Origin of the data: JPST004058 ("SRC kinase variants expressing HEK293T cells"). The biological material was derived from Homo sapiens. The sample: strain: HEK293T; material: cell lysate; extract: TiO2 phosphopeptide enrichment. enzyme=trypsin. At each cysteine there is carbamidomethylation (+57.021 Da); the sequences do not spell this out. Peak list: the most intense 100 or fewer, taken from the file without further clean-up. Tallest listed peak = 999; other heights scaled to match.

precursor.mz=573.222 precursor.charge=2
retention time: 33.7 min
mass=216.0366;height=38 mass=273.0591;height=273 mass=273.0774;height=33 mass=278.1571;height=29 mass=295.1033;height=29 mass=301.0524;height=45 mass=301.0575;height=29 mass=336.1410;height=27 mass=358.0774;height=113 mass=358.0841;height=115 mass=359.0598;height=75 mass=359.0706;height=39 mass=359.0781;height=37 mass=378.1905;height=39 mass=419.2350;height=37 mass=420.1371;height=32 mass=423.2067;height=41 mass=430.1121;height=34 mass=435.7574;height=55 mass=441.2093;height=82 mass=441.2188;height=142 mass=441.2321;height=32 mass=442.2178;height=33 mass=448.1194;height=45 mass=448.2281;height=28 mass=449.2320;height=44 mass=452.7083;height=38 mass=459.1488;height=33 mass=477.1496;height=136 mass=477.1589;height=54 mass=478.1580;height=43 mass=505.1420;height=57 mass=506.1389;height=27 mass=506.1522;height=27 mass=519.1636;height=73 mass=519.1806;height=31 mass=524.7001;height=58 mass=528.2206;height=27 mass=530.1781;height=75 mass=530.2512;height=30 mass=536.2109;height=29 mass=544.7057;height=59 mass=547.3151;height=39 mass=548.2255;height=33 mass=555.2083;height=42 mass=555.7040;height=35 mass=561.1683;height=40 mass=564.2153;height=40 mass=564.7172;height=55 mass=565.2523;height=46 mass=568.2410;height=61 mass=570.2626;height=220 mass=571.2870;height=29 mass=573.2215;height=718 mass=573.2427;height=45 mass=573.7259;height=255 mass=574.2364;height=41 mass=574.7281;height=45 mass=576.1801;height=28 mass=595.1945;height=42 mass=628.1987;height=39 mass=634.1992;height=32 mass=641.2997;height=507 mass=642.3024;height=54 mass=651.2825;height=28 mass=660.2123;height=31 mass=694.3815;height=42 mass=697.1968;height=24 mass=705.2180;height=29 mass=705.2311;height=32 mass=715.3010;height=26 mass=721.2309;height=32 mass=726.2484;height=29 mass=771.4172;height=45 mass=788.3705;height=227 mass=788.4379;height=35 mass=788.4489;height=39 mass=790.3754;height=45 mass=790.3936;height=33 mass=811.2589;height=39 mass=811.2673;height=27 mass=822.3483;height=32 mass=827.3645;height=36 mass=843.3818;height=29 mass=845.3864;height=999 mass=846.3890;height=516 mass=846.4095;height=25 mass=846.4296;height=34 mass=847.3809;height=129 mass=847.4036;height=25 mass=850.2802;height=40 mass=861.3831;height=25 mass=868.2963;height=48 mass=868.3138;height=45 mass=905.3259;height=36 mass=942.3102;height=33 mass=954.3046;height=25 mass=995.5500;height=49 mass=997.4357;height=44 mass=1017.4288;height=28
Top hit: GY[+79.9663]GFAEYMK (prob. 99%)
Modifications: phosphorylation on Y2
Elemental formula: C50H69N10O17PS
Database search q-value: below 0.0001
Protein: Ribonucleoprotein PTB-binding 1 (RAVER1, Q8IY67)
Location: 174-182
Observed mass: 1144.429 Da
Order taken from the database: M8-K9
What each peak is:
y(7): 845.3864
parent++: 573.2215
y(7) iso1: 846.3890
y(5): 641.2997
a(2): 273.0591
parent++ iso1: 573.7259
y(6): 788.3705
y(4): 570.2626
y(3): 441.2188
b(3): 358.0774
int(Y[+79.9663]GFA): 519.1636
y(8)++: 544.7057
b(4): 505.1420
parent-NH3++: 564.7172
y(5) iso1: 642.3024
a(4): 477.1589
b(7): 868.2963
y(7)++: 423.2067
b(7)-H2O: 850.2802
parent-H2O++: 564.2153
y(7)-H2O: 827.3645
y(3) iso1: 442.2178
b(6): 705.2311
b(2): 301.0575
y(2): 278.1571
y(8)-NH3++: 536.2109
b(5): 576.1801